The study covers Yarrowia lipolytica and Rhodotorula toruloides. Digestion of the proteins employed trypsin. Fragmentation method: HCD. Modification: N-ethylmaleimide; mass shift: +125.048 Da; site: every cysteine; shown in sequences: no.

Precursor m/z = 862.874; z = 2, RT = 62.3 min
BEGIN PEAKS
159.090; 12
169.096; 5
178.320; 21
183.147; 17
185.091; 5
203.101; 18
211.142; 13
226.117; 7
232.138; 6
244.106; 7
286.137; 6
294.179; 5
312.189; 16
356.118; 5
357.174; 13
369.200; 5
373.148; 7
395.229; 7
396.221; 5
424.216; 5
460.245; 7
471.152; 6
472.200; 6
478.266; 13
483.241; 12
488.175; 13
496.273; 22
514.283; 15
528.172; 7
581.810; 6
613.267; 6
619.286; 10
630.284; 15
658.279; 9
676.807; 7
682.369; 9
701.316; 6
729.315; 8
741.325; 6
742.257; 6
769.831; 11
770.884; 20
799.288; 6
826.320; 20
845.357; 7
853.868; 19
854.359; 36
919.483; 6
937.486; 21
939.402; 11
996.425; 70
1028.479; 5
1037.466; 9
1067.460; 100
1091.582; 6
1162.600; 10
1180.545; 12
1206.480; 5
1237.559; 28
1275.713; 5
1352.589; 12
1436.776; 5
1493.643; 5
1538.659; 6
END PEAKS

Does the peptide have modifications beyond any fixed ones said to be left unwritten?
The answer is no.

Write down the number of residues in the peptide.
It contains 15 residues.

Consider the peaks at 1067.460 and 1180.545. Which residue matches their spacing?
The gap equals 113.085 and corresponds to leucine or isoleucine (L/I), which has a residue mass of 113.084.

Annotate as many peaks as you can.
m/z 1067.460: y9
m/z 996.425: y8
m/z 854.359: precursor-NH3++
m/z 1237.559: y11
m/z 826.320: y6
m/z 853.868: precursor-H2O++
m/z 630.284: a6
m/z 488.175: b4
m/z 357.174: internal-DGIA
m/z 483.241: y4
m/z 159.090: imm(W)
m/z 1352.589: y12
m/z 1180.545: y10
m/z 769.831: y14++
m/z 939.402: y7
m/z 619.286: y11++
m/z 658.279: b6
m/z 729.315: b7
m/z 373.148: b3
m/z 244.106: b2
m/z 676.807: y12++
m/z 1538.659: y14
m/z 232.138: y2
m/z 286.137: internal-DGI
m/z 741.325: y13++
m/z 701.316: a7
m/z 369.200: y3

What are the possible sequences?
{"WGEDGIAGLCDNHGR": "almost certain"}

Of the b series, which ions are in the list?
b2, b3, b4, b6 and b7.

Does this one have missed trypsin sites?
No missed sites.